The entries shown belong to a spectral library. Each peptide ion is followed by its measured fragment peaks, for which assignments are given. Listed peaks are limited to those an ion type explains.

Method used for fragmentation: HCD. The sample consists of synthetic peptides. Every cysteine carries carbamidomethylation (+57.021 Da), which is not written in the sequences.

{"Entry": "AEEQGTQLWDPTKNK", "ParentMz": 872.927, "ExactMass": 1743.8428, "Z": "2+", "mass": [129.102, 147.112, 201.087, 258.108, 261.155, 330.128, 389.250, 458.187, 569.340, 587.350, 598.246, 616.257, 644.338, 699.855, 702.377, 708.367, 726.306, 744.314, 763.882, 772.888, 837.413, 839.385, 857.400, 863.922, 864.418, 888.456, 1001.539, 1025.467, 1043.476, 1112.576, 1129.596, 1140.499, 1158.505, 1230.649, 1287.668], "height": [5, 5, 13, 6, 20, 7, 6, 7, 6, 100, 6, 8, 7, 13, 32, 28, 7, 12, 17, 49, 7, 7, 24, 60, 79, 33, 20, 5, 12, 6, 14, 5, 36, 11, 27], "ion": ["y1-H2O", "y1", "b2", "internal EQ", "y2", "b3", "y3", "b4", "y5-H2O", "y5", "b6-H2O", "b6", "y11 2+", "y12-NH3 2+", "y6", "y12 2+", "b7-H2O", "b7", "y13-H2O 2+", "y13 2+", "y14 2+", "b8-H2O", "b8", "prec-H2O 2+", "prec-NH3 2+", "y7", "y8", "b9-H2O", "b9", "y9-NH3", "y9", "b10-H2O", "b10", "y10", "y11"]}
Est. probability: 99%